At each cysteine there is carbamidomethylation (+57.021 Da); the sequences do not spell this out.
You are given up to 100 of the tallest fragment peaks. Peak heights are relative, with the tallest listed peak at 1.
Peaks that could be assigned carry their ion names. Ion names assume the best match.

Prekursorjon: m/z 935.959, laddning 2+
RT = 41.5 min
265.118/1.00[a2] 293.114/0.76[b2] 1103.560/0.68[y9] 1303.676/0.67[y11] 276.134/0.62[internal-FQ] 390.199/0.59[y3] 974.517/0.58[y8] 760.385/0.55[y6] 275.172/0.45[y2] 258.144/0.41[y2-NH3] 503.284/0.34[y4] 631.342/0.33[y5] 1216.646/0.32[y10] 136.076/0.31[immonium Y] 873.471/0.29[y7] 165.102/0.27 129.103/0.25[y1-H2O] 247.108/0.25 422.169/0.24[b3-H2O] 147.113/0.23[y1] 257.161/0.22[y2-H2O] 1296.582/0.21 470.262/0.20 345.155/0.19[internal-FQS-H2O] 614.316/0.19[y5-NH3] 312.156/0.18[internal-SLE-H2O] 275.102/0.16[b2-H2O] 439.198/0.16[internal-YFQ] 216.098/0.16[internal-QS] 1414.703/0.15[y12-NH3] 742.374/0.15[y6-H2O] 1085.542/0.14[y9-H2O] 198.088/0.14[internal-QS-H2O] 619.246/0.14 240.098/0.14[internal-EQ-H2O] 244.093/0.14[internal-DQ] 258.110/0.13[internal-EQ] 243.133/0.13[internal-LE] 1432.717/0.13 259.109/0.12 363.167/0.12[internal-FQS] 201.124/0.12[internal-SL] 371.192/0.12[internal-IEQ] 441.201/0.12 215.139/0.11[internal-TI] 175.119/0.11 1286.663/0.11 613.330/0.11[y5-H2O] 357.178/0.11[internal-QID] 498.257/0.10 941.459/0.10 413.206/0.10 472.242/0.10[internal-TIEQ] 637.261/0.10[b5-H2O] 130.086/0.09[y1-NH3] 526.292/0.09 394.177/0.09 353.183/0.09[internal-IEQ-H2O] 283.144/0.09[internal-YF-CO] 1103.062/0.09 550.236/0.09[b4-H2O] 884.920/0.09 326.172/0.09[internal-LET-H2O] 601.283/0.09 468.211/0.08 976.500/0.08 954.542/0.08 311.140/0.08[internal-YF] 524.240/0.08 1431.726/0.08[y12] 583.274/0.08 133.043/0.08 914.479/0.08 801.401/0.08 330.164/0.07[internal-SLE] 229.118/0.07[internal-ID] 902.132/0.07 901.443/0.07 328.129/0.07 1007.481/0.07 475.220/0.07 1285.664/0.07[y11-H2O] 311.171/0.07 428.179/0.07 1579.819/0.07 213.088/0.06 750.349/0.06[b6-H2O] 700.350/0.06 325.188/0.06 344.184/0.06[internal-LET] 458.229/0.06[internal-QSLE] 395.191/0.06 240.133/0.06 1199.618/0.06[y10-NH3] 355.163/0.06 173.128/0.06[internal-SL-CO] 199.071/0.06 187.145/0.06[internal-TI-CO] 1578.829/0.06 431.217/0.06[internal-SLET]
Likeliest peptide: EYFQSLETIEQIDQK
Conf.: 99%
Modified residues: none; Residues whose order the peaks leave open: E1-Y2

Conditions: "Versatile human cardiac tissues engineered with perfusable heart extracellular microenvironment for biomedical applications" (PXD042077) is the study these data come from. The sample was sourced from Sus scrofa domesticus. Experimental condition: material: decellularized heart extracellular matrix hydrogel. Proteins were digested with trypsin. Instrument and fragmentation method: Q Exactive HF, HCD.